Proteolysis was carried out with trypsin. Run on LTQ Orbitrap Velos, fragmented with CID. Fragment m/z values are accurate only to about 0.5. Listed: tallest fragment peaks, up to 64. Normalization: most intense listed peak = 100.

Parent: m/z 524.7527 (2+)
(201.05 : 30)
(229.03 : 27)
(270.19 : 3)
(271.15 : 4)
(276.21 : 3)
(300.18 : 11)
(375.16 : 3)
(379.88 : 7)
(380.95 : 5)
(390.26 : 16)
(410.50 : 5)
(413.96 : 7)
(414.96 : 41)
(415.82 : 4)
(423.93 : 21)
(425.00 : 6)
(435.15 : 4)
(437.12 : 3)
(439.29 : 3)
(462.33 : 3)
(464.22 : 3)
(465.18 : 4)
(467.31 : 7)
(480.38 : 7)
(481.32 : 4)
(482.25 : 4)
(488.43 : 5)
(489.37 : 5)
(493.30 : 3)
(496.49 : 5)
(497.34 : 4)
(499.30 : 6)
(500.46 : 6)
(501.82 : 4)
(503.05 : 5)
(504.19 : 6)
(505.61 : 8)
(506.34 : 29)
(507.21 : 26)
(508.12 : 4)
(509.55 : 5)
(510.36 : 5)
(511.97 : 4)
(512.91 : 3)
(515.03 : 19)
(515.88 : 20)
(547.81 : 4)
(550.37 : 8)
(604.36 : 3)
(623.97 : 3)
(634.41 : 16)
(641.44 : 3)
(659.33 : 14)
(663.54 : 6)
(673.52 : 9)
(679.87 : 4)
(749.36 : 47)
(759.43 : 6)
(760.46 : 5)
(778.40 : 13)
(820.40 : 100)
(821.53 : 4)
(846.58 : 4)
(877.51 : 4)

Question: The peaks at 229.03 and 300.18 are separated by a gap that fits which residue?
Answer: The gap amounts to 71.15; the matching residue is alanine (A) at residue mass 71.04.

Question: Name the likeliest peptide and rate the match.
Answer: DLADLMNEK - firm

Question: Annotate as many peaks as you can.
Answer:
820.40: y7+
749.36: y6+
201.05: a2+
229.03: b2+
515.88: parent-H2O++
390.26: y3+
634.41: y5+
659.33: b6+
300.18: b3+
504.19: y4-NH3+
510.36: b5-H2O+
821.53: y7+ isotope
276.21: y2+

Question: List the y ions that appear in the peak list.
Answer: y2, y3, y5, y6 and y7.